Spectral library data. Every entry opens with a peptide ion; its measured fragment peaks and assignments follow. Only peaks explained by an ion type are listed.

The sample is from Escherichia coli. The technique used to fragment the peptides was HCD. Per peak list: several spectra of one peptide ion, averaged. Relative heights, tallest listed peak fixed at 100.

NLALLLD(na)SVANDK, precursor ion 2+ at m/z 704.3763
129.102 | 25 (y1-H2O) / 130.087 | 19 (y1-NH3)
147.113 | 24 (y1) / 200.140 | 100 (a2)
228.135 | 70 (b2) / 262.139 | 14 (y2)
271.177 | 8 (a3) / 282.145 | 8 (b3-NH3)
299.172 | 44 (b3) / 770.329 | 11 (y7)
775.432 | 10 (b7) / 883.413 | 23 (y8)
996.498 | 32 (y9) / 1109.582 | 28 (y10)
1180.619 | 43 (y11)
Match confidence: near certain, 99%